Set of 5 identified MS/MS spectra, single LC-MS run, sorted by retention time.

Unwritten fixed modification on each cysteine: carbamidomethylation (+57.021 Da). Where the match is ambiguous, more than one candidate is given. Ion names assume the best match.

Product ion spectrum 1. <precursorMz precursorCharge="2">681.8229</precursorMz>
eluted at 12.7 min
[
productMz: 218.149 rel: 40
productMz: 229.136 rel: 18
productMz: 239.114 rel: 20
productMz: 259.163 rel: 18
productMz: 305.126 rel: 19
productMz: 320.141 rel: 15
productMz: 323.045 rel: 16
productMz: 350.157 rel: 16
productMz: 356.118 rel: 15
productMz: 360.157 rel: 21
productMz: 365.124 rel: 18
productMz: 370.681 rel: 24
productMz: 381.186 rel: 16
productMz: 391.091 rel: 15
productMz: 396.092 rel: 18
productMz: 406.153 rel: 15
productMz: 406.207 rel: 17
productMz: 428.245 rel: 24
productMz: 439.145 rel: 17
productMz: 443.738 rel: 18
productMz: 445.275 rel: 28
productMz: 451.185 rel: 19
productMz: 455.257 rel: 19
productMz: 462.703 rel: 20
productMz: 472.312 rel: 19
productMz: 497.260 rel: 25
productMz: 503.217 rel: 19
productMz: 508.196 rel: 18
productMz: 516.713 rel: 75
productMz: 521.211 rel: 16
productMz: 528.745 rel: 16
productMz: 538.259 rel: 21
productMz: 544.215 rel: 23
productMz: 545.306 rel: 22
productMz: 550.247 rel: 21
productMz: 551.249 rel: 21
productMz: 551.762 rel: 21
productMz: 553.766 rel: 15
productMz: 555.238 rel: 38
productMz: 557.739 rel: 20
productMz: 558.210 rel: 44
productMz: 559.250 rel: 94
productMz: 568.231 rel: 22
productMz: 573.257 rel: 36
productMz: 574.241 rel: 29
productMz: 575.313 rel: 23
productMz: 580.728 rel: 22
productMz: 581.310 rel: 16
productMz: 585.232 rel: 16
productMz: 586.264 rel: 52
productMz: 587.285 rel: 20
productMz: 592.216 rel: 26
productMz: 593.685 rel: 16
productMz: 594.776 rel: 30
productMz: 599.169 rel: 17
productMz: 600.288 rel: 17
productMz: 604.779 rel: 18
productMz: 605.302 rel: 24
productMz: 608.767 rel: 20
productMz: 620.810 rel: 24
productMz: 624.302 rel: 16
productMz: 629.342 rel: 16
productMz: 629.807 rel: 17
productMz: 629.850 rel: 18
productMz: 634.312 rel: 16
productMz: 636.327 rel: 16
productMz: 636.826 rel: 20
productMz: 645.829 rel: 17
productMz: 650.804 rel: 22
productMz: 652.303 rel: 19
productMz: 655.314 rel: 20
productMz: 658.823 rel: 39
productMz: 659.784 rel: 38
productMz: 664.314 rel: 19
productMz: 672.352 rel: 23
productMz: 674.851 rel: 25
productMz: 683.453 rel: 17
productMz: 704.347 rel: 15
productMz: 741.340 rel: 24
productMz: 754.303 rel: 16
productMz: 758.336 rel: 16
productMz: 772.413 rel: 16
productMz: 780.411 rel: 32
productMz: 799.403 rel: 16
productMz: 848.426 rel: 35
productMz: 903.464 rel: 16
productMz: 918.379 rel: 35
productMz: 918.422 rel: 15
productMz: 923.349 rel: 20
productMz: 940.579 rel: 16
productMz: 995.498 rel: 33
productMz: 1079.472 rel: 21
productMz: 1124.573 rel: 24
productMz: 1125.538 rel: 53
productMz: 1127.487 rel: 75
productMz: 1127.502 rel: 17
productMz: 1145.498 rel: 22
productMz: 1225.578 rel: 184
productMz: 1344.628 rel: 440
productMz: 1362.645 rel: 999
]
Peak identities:
mz,ion
218.149,y(2)
239.114,b(2)
428.245,y(4)-NH3
445.275,y(4)
451.185,b(7)-NH3++
508.196,b(8)-NH3++
516.713,b(8)++
553.766,y(9)-H2O++
573.257,b(9)++
604.779,y(10)-NH3++
605.302,y(5)
608.767,b(10)++
758.336,b(6)
848.426,y(7)
918.379,b(7)
995.498,y(8)
1127.487,b(9)-H2O
1145.498,b(9)
1225.578,y(10)
1362.645,prec
Peptide candidates:
1. HTEFDKCNLAK	99%
Precursor error: -6.3 ppm; Share of listed intensity explained: 44%; Residues whose order the peaks leave open: D5-K6

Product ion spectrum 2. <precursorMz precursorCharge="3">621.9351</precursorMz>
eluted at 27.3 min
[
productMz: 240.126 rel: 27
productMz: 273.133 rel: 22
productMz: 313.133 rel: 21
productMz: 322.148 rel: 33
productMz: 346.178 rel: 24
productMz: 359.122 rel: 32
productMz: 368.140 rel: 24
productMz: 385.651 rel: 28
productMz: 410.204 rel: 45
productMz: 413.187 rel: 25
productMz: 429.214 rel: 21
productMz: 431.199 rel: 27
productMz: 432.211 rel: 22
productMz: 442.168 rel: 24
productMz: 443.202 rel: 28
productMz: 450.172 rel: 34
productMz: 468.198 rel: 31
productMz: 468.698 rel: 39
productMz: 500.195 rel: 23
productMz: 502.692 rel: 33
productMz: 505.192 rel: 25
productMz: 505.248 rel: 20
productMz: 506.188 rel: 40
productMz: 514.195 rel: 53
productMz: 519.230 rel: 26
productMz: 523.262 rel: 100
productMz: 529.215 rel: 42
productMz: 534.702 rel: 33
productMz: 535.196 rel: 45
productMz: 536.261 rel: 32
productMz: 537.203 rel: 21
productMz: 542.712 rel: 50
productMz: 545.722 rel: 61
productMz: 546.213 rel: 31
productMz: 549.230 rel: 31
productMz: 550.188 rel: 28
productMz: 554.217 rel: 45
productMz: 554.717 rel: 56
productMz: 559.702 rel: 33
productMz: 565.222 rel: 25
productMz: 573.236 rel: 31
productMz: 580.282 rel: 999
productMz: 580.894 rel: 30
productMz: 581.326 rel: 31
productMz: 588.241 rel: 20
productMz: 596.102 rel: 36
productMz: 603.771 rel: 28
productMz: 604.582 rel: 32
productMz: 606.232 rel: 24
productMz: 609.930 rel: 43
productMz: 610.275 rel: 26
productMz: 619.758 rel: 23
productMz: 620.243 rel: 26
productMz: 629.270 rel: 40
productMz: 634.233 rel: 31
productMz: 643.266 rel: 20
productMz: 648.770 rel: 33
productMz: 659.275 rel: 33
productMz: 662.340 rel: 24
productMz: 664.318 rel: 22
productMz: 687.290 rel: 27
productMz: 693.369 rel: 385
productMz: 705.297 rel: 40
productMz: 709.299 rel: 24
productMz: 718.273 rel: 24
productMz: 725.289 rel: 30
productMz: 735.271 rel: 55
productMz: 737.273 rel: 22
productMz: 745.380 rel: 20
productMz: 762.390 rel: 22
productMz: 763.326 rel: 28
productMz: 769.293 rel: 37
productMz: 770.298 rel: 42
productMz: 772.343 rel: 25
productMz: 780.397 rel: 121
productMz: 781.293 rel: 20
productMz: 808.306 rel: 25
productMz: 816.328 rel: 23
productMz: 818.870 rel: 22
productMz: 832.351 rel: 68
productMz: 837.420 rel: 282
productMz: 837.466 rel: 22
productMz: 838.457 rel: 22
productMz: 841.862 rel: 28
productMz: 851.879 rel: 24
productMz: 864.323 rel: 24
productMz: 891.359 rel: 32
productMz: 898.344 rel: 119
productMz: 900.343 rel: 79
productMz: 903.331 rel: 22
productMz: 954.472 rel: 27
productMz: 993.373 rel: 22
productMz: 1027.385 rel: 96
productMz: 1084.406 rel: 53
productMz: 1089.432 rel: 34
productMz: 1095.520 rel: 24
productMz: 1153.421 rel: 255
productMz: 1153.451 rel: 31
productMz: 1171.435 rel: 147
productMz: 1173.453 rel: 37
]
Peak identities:
mz,ion
410.204,y(8)-H2O++
505.192,b(8)-H2O++
505.248,y(4)-H2O
514.195,b(8)++
523.262,y(4)
542.712,b(9)++
580.282,y(5)
693.369,y(6)
705.297,b(6)-CH4SO
762.390,y(7)-H2O
763.326,y(13)-NH3++
769.293,b(6)
780.397,y(7)
837.420,y(8)
841.862,y(15)-H2O++
898.344,b(7)
1027.385,b(8)
1084.406,b(9)
1095.520,y(10)
1153.421,b(10)-H2O
1171.435,b(10)
Peptide candidates:
1. YGTHYM(+15.99)EEGSLGGQYR	90%
Precursor error: -3.2 ppm; Share of listed intensity explained: 55%; Residues whose order the peaks leave open: Y1-M6, G13-R16

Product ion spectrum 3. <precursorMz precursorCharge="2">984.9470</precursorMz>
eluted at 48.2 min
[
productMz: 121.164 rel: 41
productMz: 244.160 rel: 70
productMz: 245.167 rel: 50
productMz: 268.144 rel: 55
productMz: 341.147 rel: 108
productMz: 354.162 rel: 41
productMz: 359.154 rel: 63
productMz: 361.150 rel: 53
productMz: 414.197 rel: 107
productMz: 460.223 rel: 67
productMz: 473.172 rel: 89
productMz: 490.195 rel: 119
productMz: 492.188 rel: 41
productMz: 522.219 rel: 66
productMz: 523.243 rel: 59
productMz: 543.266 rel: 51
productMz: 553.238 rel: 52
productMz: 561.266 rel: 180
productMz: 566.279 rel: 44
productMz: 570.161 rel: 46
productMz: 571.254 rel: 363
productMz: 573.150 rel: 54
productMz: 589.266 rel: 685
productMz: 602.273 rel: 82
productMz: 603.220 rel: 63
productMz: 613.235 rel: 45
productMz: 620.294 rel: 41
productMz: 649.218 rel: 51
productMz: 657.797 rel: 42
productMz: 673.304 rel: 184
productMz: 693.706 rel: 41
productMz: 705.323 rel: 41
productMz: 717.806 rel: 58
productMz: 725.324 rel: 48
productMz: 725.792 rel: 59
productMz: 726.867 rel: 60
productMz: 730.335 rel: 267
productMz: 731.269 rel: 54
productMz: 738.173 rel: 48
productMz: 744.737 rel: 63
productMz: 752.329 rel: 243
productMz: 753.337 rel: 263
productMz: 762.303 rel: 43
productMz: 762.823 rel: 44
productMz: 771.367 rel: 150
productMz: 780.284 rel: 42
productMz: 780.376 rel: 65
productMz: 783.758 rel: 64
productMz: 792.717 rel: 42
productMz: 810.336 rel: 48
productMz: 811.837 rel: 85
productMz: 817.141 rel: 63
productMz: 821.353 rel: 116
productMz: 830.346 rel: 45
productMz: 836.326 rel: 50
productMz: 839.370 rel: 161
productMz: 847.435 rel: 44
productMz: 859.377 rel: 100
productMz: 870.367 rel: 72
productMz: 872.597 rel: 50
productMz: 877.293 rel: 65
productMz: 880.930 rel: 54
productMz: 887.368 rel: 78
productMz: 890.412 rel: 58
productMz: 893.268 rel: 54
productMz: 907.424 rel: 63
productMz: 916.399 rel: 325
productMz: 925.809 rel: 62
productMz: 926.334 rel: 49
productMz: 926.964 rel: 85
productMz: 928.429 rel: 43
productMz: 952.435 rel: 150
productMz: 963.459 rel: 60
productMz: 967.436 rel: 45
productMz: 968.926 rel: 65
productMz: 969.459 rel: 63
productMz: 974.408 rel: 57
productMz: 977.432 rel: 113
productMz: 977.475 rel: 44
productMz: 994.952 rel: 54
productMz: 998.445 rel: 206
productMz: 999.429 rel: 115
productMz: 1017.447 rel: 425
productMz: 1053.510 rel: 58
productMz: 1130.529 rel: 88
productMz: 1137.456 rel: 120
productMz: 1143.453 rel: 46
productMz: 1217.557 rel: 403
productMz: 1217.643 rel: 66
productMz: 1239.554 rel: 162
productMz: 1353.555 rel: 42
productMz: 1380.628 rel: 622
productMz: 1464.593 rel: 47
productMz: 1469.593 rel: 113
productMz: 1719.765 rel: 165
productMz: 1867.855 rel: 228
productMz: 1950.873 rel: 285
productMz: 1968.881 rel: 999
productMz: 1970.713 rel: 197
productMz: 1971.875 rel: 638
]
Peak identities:
mz,ion
341.147,b(3)-H2O
359.154,b(3)
460.223,TQMV internal
473.172,b(4)-NH3
490.195,b(4)
561.266,a(5)
571.254,b(5)-H2O
589.266,b(5)
602.273,y(5)
673.304,y(6)
730.335,y(7)
752.329,b(6)
821.353,b(7)-H2O
839.370,b(7)
859.377,y(8)
916.399,y(9)
952.435,b(8)
999.429,y(10)-H2O
1017.447,y(10)
1130.529,y(11)
1217.557,y(12)
1239.554,b(11)
1380.628,y(13)
1968.881,prec
Peptide candidates:
1. ETQMVYSITGEGADQDPK	99%
Precursor error: +0.6 ppm; Share of listed intensity explained: 50%; Residues whose order the peaks leave open: E1-Q3, D14-K18

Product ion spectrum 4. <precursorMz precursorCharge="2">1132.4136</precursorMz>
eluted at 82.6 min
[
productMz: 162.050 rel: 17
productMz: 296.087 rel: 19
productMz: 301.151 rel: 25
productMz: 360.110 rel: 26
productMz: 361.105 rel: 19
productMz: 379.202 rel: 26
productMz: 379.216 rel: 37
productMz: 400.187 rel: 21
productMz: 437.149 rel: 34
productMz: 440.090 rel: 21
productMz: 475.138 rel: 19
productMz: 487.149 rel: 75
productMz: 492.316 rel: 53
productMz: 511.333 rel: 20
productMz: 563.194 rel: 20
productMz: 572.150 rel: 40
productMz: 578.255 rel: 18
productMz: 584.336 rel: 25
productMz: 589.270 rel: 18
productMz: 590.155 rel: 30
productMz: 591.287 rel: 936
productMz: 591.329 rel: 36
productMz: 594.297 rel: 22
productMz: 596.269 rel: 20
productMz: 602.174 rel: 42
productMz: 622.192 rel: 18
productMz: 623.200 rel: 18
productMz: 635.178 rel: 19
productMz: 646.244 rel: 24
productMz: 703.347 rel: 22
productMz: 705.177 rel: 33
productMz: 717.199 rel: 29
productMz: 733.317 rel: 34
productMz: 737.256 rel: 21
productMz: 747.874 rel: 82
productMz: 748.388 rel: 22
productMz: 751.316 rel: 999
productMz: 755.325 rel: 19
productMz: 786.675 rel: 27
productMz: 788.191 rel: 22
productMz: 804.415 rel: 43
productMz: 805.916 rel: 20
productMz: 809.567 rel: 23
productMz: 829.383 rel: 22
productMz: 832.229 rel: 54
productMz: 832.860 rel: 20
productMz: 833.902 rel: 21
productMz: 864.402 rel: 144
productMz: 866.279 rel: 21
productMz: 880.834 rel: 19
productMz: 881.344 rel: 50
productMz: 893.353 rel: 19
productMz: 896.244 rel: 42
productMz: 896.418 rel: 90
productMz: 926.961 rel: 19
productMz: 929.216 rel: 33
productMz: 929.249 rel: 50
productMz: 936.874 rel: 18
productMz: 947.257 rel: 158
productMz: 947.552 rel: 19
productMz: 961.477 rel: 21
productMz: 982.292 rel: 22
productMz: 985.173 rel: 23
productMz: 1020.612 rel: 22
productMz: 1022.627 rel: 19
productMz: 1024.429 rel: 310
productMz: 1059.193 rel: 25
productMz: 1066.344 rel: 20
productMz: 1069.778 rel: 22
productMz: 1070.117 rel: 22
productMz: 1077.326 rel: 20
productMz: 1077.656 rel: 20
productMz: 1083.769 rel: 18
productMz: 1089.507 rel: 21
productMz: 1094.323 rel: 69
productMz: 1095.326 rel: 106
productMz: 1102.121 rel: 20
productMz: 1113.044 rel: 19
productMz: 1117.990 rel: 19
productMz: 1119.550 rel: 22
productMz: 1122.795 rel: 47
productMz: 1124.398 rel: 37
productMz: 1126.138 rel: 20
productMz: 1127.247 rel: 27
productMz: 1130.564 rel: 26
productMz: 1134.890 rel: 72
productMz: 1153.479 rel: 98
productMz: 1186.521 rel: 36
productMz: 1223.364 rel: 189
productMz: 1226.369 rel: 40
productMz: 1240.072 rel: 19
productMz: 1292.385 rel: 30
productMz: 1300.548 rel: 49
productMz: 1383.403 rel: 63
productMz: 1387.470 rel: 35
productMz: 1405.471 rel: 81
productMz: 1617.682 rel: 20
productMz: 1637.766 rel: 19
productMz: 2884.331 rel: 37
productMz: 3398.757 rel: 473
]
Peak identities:
mz,ion
379.202,y(3)
437.149,FEC internal
563.194,ECIC internal
591.287,y(5)
733.317,y(6)-H2O
751.316,y(6)
864.402,y(7)
880.834,y(14)++
1024.429,y(8)
1153.479,y(9)
1300.548,y(10)
Peptide candidates:
1. CVDEDDDDFECICPDGFR	90%
Precursor error: -0.6 ppm; Share of listed intensity explained: 43%; Residues whose order the peaks leave open: C1-E4, P14-D15, G16-R18

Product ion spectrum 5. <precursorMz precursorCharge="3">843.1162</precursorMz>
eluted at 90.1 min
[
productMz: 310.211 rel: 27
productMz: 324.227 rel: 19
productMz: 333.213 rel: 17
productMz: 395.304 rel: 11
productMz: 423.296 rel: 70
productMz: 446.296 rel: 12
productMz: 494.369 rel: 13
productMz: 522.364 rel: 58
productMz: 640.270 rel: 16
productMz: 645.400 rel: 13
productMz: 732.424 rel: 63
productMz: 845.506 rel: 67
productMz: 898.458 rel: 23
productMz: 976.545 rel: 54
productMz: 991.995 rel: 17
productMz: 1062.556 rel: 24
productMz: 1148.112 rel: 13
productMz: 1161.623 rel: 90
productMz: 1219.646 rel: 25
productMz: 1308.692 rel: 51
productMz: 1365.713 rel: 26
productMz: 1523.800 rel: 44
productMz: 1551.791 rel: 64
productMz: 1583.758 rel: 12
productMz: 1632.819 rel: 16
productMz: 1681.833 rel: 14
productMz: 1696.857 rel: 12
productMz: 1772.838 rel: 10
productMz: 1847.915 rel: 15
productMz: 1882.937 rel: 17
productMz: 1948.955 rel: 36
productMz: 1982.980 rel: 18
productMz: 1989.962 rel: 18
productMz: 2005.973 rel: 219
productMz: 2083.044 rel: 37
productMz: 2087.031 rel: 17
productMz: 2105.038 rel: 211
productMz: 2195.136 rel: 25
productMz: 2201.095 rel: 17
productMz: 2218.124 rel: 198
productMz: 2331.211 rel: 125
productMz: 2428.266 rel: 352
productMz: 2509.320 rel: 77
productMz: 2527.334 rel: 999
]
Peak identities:
mz,ion
310.211,b(3)
324.227,PIL internal
333.213,y(3)
423.296,b(4)
446.296,y(4)
494.369,a(5)
522.364,b(5)
732.424,y(7)
845.506,y(8)
898.458,b(16)++
976.545,y(9)
1161.623,b(11)
1219.646,y(11)
1308.692,b(12)
1365.713,b(13)
1523.800,a(14)
1551.791,b(14)
1632.819,y(14)
1847.915,y(16)
1882.937,b(17)
1948.955,y(17)
2005.973,y(18)
2087.031,y(19)-H2O
2105.038,y(19)
2195.136,b(20)
2201.095,y(20)-NH3
2218.124,y(20)
2331.211,y(21)
2428.266,y(22)
2527.334,prec
Peptide candidates:
1. VPILVGTTNHEFGWMLSQALVSK	99%
Precursor error: -1.5 ppm; Share of listed intensity explained: 91%; Residues whose order the peaks leave open: T8-N9, H10-E11, Q18-A19, V21-K23

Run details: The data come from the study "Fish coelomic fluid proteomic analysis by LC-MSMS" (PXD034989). Digestion protease: trypsin. Source instrument: timsTOF Pro.